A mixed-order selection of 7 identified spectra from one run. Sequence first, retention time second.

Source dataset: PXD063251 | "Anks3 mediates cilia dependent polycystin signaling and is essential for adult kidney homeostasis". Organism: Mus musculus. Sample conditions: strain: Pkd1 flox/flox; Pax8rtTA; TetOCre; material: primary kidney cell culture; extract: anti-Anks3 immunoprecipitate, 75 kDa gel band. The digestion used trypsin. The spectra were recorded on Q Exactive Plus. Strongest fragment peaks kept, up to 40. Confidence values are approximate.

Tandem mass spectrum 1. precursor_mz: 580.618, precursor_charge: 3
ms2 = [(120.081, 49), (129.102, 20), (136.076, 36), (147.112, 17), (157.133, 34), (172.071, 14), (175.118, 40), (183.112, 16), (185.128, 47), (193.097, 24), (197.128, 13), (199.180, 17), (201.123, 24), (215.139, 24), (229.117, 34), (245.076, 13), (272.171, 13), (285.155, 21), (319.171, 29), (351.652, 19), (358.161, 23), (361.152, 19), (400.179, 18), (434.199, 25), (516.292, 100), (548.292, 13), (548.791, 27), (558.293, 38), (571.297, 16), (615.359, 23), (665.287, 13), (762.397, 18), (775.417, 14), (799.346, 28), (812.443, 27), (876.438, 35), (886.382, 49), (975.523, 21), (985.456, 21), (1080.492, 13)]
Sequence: IDELGNLVSPHMN[+0.9840]GSR
Chance of being right: 98%
Lower-ranked matches: none in contention
What each peak is: 175.118: y1 +R; 319.171: y3 +GS; 434.199: y4 +N[+0.9840]; 351.652: y6(2+) +HM; 799.346: y7 +P; 400.179: y7(2+); 886.382: y8 +S; 985.456: y9 +V; 229.117: b2 +ID; 358.161: b3 +E; 201.123: a2; 285.155: internal LGN
Elution time: 95.9 minutes

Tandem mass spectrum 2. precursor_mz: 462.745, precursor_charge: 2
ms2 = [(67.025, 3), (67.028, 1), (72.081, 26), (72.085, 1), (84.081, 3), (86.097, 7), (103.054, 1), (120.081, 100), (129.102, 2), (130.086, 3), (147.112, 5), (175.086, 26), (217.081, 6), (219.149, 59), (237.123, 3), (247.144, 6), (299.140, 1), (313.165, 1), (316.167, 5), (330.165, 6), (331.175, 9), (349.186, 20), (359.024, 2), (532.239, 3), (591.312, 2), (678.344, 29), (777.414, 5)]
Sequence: FVSELW[+15.9949]K
Chance of being right: 90%
Lower-ranked matches: none in contention
What each peak is: 147.112: y1 +K; 349.186: y2 +W[+15.9949]; 591.312: y4 +EL; 678.344: y5 +S; 777.414: y6 +V; 247.144: b2 +FV; 129.102: y1-H2O; 130.086: y1-NH3; 331.175: y2-H2O; 316.167: b3-H2O; 219.149: a2; 217.081: internal SE; 330.165: internal SEL; 532.239: internal SELW[+15.9949]; 72.081: imm. V; 84.081: imm. K-NH3; 86.097: imm. L/I; 120.081: imm. F
Elution time: 84.1 minutes

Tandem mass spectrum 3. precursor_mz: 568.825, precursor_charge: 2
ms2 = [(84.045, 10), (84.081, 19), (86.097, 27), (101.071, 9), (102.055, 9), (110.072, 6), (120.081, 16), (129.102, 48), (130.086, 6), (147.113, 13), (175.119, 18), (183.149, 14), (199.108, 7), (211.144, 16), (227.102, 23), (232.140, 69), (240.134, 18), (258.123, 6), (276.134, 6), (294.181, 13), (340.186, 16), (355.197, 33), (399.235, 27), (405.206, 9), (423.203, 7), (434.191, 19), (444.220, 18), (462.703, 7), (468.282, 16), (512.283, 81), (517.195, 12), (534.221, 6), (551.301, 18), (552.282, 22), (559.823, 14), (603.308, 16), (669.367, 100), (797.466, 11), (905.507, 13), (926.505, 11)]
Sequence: LPEKPKPN[+0.9840]GR
Chance of being right: 99%
Lower-ranked matches: none in contention
What each peak is: 175.119: y1 +R; 232.140: y2 +G; 444.220: y4 +PN[+0.9840]; 669.367: y6 +PK; 797.466: y7 +K; 399.235: y7(2+); 926.505: y8 +E; 512.283: y9(2+) +P; 211.144: b2 +LP; 340.186: b3 +E; 468.282: b4 +K; 905.507: b8; 183.149: a2; 559.823: precursor-H2O(2+); 199.108: internal PE-CO; 227.102: internal PE; 355.197: internal PEK; 84.045: imm. E-H2O; 84.081: imm. K-NH3; 86.097: imm. L/I; 102.055: imm. E
Elution time: 24.4 minutes

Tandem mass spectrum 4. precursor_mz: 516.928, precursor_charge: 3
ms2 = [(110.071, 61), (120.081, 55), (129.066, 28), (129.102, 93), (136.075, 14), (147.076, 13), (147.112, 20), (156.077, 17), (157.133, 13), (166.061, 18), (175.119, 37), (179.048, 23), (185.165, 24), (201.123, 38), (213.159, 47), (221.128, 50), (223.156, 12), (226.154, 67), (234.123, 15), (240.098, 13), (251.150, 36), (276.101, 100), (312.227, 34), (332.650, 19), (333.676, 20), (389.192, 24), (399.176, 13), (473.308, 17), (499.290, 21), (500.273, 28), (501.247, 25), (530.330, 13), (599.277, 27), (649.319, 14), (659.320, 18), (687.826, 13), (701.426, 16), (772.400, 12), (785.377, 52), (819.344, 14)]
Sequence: LHNFHQLSAPKPC[+57.0215]
Chance of being right: 99%
Lower-ranked matches: none in contention
What each peak is: 179.048: y1 +C[+57.0215]; 276.101: y2 +P; 501.247: y4 +PK; 659.320: y6 +SA; 772.400: y7 +L; 251.150: b2 +LH; 649.319: b5 +NFH; 389.192: b6(2+) +Q; 223.156: a2; 399.176: internal HNF; 110.071: imm. H; 120.081: imm. F
Elution time: 53.0 minutes

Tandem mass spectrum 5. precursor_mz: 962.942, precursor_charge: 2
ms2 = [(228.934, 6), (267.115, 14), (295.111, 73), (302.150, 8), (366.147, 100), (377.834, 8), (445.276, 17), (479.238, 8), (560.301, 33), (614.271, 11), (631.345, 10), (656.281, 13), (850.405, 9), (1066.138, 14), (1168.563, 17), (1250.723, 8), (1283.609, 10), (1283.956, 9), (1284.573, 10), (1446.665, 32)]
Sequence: M[+15.9949]FAIYDGFEGFAN[+0.9840]GQIK
Chance of being right: 99%
Lower-ranked matches: none in contention
What each peak is: 445.276: y4; 560.301: y5 +N[+0.9840]; 631.345: y6 +A; 1168.563: y11; 1283.609: y12 +D; 1446.665: y13 +Y; 295.111: b2 +M[+15.9949]F; 366.147: b3 +A; 479.238: b4 +I; 302.150: b3-CH4SO; 267.115: a2
Elution time: 140.3 minutes

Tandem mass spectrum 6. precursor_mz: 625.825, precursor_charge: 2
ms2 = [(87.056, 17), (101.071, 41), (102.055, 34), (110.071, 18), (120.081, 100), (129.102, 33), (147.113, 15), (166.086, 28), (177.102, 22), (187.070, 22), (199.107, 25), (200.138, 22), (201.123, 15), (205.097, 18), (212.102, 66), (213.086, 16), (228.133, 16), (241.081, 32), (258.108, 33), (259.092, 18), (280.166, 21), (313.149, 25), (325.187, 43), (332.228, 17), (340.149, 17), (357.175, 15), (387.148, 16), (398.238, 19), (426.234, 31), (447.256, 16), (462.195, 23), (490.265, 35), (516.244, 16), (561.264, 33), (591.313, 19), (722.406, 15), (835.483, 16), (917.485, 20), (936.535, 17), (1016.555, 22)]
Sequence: GFQEVVTPNIF
Chance of being right: 99%
Lower-ranked matches: none in contention
What each peak is: 166.086: y1 +F; 490.265: y4 +PNI; 591.313: y5 +T; 205.097: b2 +GF; 462.195: b4 +QE; 561.264: b5 +V; 177.102: a2; 313.149: internal TPN; 325.187: internal PNI; 357.175: internal QEV; 426.234: internal TPNI; 87.056: imm. N; 101.071: imm. Q; 102.055: imm. E; 120.081: imm. F
Elution time: 142.2 minutes

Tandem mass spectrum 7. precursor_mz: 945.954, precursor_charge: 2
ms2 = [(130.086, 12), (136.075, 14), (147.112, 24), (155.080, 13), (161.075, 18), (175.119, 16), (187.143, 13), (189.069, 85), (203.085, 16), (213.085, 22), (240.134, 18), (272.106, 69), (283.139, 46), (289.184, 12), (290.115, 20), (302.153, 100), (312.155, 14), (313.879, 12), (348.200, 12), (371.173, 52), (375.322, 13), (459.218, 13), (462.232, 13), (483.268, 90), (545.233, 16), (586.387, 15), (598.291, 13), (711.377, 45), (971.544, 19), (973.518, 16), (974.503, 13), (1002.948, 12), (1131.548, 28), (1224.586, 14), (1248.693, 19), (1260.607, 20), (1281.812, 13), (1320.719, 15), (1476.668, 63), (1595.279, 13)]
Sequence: GMLLSEEC[+57.0215]FILDHGAAK
Chance of being right: 99%
Lower-ranked matches: none in contention
What each peak is: 147.112: y1 +K; 289.184: y3 +AA; 483.268: y5 +HG; 598.291: y6 +D; 711.377: y7 +L; 971.544: y9 +FI; 1131.548: y10 +C[+57.0215]; 1260.607: y11 +E; 1476.668: y13 +SE; 189.069: b2 +GM; 302.153: b3 +L; 130.086: y1-NH3; 161.075: a2
Elution time: 123.3 minutes